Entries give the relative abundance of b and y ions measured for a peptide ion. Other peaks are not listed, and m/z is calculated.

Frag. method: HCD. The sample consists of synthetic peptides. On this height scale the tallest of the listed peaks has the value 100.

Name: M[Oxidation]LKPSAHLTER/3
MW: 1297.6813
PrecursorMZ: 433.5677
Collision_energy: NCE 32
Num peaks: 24
175.119 29 y1
259.650 1 y4 2+
261.127 7 b2
304.162 13 y2
322.675 3 b6 2+
328.180 35 y5 2+
363.698 9 y6 2+
389.222 2 b3
391.205 12 b7 2+
405.209 61 y3
407.214 21 y7 2+
447.747 2 b8 2+
455.741 100 y8 2+
498.271 1 b9 2+
518.293 85 y4
519.788 29 y9 2+
573.307 2 b5
576.330 1 y10 2+
644.344 19 b6
655.352 17 y5
726.389 11 y6
781.403 3 b7
813.421 21 y7
910.474 23 y8

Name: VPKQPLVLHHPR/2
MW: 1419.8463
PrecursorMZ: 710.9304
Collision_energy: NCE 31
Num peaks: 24
175.119 4 y1
197.128 7 b2
272.172 10 y2
325.223 12 b3
409.231 7 y3
453.282 30 b4
484.793 7 y8 2+
546.290 6 y4
548.822 4 y9 2+
550.335 1 b5
612.870 10 y10 2+
659.374 11 y5
661.396 33 y11 2+
663.419 2 b6
758.442 5 y6
762.487 2 b7
871.526 4 y7
875.571 1 b8
968.579 100 y8
1012.630 2 b9
1096.637 18 y9
1149.689 3 b10
1224.732 11 y10
1321.785 1 y11

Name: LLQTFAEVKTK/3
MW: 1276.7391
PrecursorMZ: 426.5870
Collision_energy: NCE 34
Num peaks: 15
147.113 74 y1
227.175 44 b2
248.160 62 y2
338.205 10 y6 2+
355.234 9 b3
376.255 54 y3
411.740 29 y7 2+
456.282 8 b4
462.263 15 y8 2+
475.324 70 y4
526.293 9 y9 2+
604.366 56 y5
675.404 100 y6
822.472 52 y7
923.520 48 y8